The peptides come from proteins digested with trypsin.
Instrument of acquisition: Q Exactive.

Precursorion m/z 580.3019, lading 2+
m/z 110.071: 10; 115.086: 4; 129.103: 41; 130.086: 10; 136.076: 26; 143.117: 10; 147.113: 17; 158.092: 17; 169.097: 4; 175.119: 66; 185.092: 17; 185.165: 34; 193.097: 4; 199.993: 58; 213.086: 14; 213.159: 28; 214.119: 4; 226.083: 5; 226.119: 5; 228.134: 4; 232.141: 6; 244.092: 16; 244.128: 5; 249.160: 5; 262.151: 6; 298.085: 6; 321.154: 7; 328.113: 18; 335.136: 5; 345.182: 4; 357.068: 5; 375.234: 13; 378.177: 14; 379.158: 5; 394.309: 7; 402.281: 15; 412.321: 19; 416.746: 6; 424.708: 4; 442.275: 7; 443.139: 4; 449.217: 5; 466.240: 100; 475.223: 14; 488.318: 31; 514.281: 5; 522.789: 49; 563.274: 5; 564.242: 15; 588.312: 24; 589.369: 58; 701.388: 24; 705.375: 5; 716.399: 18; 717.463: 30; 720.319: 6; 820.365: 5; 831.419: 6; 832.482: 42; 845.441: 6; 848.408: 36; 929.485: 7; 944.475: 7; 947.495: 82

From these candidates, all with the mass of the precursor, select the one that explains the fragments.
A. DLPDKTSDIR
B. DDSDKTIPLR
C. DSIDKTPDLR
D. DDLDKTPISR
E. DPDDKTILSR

Choice E (DPDDKTILSR).

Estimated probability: 99%
Matched peaks: y1 +R (175.119) | y2 +S (262.151) | y3 +L (375.234) | y4 +I (488.318) | y5 +T (589.369) | y6 +K (717.463) | y7 +D (832.482) | y7++ (416.746) | y9++ +PD (522.789) | b2 +DP (213.086) | b3 +D (328.113) | b4 +D (443.139) | y1-NH3 (158.092) | y9-NH3++ (514.281) | a2 (185.092)